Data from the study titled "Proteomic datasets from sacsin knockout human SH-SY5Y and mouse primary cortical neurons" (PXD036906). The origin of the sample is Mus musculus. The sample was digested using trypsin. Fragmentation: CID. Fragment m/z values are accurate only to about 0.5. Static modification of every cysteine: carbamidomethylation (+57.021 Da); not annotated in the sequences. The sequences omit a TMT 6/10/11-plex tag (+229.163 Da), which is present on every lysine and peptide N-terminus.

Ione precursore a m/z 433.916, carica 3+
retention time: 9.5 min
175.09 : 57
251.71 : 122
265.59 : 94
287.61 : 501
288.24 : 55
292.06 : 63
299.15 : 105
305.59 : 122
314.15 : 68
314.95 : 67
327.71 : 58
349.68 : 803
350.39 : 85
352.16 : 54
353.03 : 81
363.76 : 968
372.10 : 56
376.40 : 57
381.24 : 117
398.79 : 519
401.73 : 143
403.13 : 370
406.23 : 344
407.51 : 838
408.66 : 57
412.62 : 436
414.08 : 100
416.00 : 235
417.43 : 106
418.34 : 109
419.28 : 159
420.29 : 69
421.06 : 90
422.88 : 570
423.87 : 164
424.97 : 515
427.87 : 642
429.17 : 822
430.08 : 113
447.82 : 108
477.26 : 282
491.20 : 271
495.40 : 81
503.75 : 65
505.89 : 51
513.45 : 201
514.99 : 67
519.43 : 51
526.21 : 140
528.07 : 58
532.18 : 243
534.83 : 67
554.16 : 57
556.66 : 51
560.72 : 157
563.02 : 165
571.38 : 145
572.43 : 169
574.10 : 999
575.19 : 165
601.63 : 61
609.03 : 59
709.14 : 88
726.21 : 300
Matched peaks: 175.09 is y1; 406.23 is y4; 477.26 is y5; 574.10 is y6; 287.61 is y6++; 429.17 is y9++; 265.59 is b3++; 314.15 is b4++; 726.21 is b5; 363.76 is b5++; 412.62 is b6++; 447.82 is b7++; 491.20 is b8++; 534.83 is b9++; 427.87 is precursor-H2O+++; 575.19 is y6 isotope
Suggested sequence: RGSPVPASSGR (prob. 99%)
Elemental formula: C51[13C]4H95N18[15N]O17; Calculated monoisotopic mass: 1298.7258 Da; Explained intensity: 44%; Backbone bonds with an ion: 9 of 10; Taxon: Mus musculus; Stretches of unproven order: R1-G2